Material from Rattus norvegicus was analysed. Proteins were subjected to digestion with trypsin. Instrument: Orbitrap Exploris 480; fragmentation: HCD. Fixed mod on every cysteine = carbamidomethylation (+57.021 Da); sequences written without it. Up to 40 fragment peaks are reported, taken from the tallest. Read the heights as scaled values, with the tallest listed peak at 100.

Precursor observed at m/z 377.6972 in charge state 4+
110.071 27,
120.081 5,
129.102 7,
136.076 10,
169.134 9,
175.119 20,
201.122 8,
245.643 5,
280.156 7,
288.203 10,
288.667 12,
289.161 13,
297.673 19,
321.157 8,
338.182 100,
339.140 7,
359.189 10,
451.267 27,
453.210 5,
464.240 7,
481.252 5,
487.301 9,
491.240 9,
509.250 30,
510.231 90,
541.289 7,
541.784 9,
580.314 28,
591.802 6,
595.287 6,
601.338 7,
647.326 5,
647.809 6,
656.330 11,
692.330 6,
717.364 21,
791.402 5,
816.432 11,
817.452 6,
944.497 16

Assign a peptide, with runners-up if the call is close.
1. PVETHQVHEYLR, 0.99

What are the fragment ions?
110.071 (immonium H); 136.076 (immonium Y); 169.134 (a2); 175.119 (y1); 288.203 (y2); 359.189 (y5^2); 451.267 (y3); 464.240 (y7-17^2); 541.289 (y8^2); 580.314 (y4); 591.802 (y9^2); 647.326 (y10-18^2); 647.809 (y10-17^2); 656.330 (y10^2); 692.330 (b6); 717.364 (y5); 791.402 (b7); 816.432 (y6); 944.497 (y7)

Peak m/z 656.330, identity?
Peak at m/z 656.330, assigned y10^2: the last 10 residues (ETHQVHEYLR), charge 2+.

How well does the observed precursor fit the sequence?
The error is +1.2 ppm relative to the theoretical m/z of 377.6968.